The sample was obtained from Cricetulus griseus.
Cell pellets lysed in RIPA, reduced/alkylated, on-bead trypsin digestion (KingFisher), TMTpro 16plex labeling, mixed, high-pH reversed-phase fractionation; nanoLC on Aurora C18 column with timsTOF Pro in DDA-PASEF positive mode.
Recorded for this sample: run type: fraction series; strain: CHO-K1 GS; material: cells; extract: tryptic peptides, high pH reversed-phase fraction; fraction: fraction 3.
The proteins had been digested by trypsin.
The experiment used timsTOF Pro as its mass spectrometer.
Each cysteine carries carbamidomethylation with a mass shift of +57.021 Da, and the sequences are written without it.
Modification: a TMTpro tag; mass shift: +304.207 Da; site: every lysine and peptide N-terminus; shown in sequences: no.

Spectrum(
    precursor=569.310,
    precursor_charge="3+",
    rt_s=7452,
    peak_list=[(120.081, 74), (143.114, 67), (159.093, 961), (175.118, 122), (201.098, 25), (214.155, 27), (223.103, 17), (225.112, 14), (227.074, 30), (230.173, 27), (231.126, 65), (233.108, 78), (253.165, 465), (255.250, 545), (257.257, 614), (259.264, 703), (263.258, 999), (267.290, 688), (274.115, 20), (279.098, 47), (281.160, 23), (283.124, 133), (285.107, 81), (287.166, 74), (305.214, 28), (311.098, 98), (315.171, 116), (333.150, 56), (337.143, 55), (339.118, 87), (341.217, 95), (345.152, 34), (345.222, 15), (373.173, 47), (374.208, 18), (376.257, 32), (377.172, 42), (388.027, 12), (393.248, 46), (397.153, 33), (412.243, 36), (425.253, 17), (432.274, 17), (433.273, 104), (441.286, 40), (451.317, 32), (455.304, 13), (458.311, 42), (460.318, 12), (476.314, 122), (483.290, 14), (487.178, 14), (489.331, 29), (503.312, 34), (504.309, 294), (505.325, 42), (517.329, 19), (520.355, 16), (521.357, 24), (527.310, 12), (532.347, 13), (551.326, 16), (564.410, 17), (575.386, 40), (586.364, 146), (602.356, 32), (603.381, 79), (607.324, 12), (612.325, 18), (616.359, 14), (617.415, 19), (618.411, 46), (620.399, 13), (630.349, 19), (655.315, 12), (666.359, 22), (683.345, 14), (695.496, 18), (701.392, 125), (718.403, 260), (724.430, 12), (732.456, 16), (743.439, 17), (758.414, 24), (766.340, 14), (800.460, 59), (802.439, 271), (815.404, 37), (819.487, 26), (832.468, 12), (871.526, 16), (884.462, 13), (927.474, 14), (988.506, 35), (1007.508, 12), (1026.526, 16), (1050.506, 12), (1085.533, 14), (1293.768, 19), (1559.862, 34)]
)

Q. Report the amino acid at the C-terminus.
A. Arginine, i.e. R.

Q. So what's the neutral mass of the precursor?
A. 1704.908 Da, the result of (m/z minus 1.00728) times 3.

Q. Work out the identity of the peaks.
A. [(175.118, "y(1) +R"), (345.222, "y(3) +GL"), (458.311, "y(4) +L"), (586.364, "y(5) +Q"), (701.392, "y(6) +D"), (802.439, "y(7) +T"), (988.506, "y(8) +W"), (376.257, "b(1) +A"), (433.273, "b(2) +G"), (504.309, "b(3) +A"), (603.381, "b(4) +V"), (718.403, "b(5) +D"), (441.286, "y(4)-NH3"), (1085.533, "y(9)-H2O"), (476.314, "a(3)"), (575.386, "a(4)"), (159.093, "immonium W"), (305.214, "tag ion")]

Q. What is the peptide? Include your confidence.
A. AGAVDWTDQLGLR
Confidence: 0.99

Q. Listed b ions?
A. b1, b2, b3, b4 and b5.

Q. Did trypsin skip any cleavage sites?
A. None present.